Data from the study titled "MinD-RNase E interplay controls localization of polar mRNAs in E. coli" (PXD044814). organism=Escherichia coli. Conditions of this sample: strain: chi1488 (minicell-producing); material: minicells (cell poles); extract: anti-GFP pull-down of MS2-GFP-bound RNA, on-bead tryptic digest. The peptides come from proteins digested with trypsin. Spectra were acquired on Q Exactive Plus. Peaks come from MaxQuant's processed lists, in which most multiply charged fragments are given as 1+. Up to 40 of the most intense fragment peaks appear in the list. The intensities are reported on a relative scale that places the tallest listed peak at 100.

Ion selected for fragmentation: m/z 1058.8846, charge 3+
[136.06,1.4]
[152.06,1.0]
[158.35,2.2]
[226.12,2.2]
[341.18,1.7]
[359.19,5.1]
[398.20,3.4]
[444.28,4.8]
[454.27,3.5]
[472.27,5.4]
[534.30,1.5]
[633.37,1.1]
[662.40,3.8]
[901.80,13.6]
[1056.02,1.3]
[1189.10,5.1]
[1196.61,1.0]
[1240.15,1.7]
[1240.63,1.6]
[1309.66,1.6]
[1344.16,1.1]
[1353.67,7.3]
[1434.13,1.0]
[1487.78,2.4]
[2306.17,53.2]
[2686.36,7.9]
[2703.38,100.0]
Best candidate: LTSGLPQTAPVSENSNAVVIQYQDKPYVR
Estimated probability: 90%
Also possible: none close
Formula: C140H224N38O46 | Calculated mass: 3173.6357 Da | Source protein: Cellulose biosynthesis protein BcsG (bcsG, P37659) | Location: 520-548 | Species: Escherichia coli | Neutral mass: 3173.632 Da
Fragment annotation: 226.12 = int(PQ), 341.18 = b4-H2O, 359.19 = b4, 398.20 = int(PQTA), 444.28 = a5, 454.27 = b5-H2O, 472.27 = b5, 534.30 = y4, 662.40 = y5, 1189.10 = y21 2+, 1196.61 = y9, 2306.17 = y20, 2686.36 = y24-NH3, 2703.38 = y24